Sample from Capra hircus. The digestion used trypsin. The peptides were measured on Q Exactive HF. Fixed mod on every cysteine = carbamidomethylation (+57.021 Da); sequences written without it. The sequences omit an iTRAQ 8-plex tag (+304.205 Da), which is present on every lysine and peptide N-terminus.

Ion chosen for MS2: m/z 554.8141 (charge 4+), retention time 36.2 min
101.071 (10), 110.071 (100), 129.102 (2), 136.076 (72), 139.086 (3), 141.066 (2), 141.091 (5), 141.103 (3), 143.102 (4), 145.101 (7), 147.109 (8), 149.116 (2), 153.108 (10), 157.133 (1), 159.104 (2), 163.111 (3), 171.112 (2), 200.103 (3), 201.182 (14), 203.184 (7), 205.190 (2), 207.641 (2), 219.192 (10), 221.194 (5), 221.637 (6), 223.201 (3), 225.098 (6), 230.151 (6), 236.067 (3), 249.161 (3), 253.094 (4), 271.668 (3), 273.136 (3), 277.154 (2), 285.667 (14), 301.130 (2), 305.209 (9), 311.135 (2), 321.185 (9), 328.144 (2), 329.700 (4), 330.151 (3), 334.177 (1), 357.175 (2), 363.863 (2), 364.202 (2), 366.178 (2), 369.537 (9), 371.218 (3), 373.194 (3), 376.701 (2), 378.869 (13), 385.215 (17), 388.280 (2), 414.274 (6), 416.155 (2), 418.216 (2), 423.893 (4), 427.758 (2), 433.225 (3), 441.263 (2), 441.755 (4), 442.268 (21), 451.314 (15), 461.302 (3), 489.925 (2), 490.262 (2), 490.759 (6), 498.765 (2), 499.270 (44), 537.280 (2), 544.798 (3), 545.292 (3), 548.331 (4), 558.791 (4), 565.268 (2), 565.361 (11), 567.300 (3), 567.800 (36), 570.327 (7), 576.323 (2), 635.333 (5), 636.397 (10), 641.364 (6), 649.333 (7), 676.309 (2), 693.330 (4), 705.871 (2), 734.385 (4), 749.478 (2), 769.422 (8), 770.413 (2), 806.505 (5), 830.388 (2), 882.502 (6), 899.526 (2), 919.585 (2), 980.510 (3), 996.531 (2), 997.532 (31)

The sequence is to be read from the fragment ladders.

Precursor record: m/z 554.8141 | charge 4+ | neutral mass 2215.227 Da.

Take water plus a proton (19.018) as the start and read the y series from the C-terminus:
y1 451.314: +432.296 = K(+304.21)
y2 565.361: +114.047 = N
y3 636.397: +71.036 = A
y4 749.478: +113.081 = L/I
y5 806.505: +57.027 = G
y6 919.585: +113.080 = L/I
Taking the last y ion from MH+ leaves 1296.65 = a gap of unknown composition

b series, read from the N-terminus, starting from a proton (1.007):
b1 442.268: +441.261 = H with the terminal +304.21
b2 570.327: +128.059 = Q
b3 641.364: +71.037 = A
b4 769.422: +128.058 = Q
b5 882.502: +113.080 = L/I
b6 997.532: +115.030 = D

Given the precursor mass, the b ion at 997.532 and the y ion at 919.585 break bonds that are 300.12 apart: tentatively H + Y, or N + W, order unknown

Result: HQAQLD{300.12}LGLANK, incomplete where a mass is shown. Mass does not tell L from I, so L stands for either.

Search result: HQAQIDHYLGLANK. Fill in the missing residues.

300.12: HY, 300.122 by calculation
Total: 2215.232 Da calculated, 2215.227 Da from the precursor.

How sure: high
Ions assigned: imm. H 110.071 | imm. Y 136.076 | b6++ 499.270 | b7++ 567.800 | b6 997.532 | b1 442.268 | b4++ 385.215 | y1 451.314 | b2++ 285.667 | b7+++ 378.869 | y2 565.361 | y3 636.397 | imm. Q 101.071 | tag ion 305.209 | b3++ 321.185 | b4 769.422 | b2 570.327 | b8++ 649.333 | int(DH-CO) 225.098 | a1 414.274 | b3 641.364 | b1++ 221.637 | b5 882.502 | b6-NH3++ 490.759 | y5 806.505 | b10++ 734.385 | int(DH) 253.094 | y2-NH3 548.331 | b5++ 441.755 | b7-H2O++ 558.791 | int(QA) 200.103 | int(HY-CO) 273.136 | b6-NH3 980.510 | b8+++ 433.225 | int(LG) 171.112 | b6-H2O++ 490.262 | int(IDH) 366.178 | b9++ 705.871 | int(HY) 301.130 | b4-NH3++ 376.701 | b10+++ 489.925 | b2-NH3++ 277.154 | y6 919.585 | y4 749.478 | int(QID) 357.175 | int(DHY) 416.155 | int(YLG) 334.177